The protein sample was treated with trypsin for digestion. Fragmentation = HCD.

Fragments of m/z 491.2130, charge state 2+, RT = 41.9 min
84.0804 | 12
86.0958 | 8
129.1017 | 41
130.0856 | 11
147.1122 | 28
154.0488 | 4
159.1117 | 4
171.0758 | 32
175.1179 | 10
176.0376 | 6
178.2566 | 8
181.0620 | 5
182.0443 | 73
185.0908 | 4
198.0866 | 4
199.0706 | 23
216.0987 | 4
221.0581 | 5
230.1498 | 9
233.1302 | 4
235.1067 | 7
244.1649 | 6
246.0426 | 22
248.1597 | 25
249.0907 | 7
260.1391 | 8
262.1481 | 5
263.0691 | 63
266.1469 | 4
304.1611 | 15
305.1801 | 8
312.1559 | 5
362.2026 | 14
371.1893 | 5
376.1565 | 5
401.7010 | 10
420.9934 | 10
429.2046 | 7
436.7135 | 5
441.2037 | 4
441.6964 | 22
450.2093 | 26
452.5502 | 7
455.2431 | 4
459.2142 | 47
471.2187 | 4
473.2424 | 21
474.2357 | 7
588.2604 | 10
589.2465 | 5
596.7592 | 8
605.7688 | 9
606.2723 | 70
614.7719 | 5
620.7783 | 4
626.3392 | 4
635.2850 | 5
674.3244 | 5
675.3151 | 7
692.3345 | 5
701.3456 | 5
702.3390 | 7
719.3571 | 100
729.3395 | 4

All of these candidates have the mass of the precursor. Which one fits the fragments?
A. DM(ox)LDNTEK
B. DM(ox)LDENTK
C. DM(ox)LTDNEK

B, DM(ox)LDENTK. Matched ions (b and y): 5 for A, 7 for B and 5 for C.

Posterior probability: 0.99
Ion assignments: 84.0804 (K-NH3 immonium), 86.0958 (L/I immonium), 129.1017 (y_1-H2O), 130.0856 (y_1-NH3), 147.1122 (y_1), 198.0866 (NT-H2O internal), 199.0706 (b_2-CH4SO), 216.0987 (NT internal), 230.1498 (y_2-H2O), 248.1597 (y_2), 263.0691 (b_2), 312.1559 (b_3-CH4SO), 362.2026 (y_3), 376.1565 (b_3), 459.2142 (precursor-CH4SO++), 588.2604 (y_5-H2O), 589.2465 (y_5-NH3), 606.2723 (y_5), 701.3456 (y_6-H2O), 719.3571 (y_6)